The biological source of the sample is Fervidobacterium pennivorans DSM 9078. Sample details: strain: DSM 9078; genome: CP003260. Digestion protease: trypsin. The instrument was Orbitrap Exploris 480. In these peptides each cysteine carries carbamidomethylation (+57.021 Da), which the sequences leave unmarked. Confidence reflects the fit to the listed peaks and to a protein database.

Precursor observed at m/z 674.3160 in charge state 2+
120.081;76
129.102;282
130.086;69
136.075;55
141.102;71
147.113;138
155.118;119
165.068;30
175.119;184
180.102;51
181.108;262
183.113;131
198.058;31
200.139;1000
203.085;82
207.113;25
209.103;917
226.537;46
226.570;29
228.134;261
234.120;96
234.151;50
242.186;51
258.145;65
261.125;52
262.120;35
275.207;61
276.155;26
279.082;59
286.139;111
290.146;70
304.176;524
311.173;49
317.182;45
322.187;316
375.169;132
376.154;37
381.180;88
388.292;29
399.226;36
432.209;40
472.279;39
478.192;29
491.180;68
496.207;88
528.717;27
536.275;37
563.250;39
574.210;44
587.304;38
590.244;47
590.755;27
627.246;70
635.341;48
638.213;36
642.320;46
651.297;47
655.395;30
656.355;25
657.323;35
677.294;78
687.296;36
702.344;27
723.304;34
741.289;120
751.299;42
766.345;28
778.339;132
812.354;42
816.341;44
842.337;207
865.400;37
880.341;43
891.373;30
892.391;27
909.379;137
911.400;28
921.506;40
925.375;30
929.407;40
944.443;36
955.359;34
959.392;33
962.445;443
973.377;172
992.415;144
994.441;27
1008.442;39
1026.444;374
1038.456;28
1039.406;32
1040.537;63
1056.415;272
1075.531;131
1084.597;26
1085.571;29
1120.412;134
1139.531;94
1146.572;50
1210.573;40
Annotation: {"147.113": "y1 +K", "276.155": "y2 +E", "536.275": "y4 +M(+15.99)L", "651.297": "y5 +D", "1026.444": "y8 +PYD", "1139.531": "y9 +I", "1210.573": "y10 +A", "209.103": "b2 +HA", "322.187": "b3 +I", "812.354": "b7", "959.392": "b8 +M(+15.99)", "129.102": "y1-H2O", "130.086": "y1-NH3", "258.145": "y2-H2O", "472.279": "y4-CH4SO", "587.304": "y5-CH4SO", "962.445": "y8-CH4SO", "1008.442": "y8-H2O", "1075.531": "y9-CH4SO", "1146.572": "y10-CH4SO", "304.176": "b3-H2O", "181.108": "a2", "642.320": "prec-CH4SO^2+", "376.154": "DM(+15.99)L internal", "491.180": "PYDD internal", "638.213": "PYDDM(+15.99) internal", "751.299": "PYDDM(+15.99)L internal", "136.075": "imm. Y"}
Proposed peptide: HAIPYDDM(+15.99)LEK
Probability correct: 99%
Competing matches: none
Modifications: oxidation on M8 | Formula: C59H90N14O20S | Precursor mass error: -0.2 ppm | Explained intensity: 43% | Bond coverage: 8 of 10 | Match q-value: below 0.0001 | Taxon: Fervidobacterium pennivorans | Precursor neutral mass: 1346.617 Da | Cleavage: one end was not made by the enzyme | Order not fixed by the main ion series: P4-D6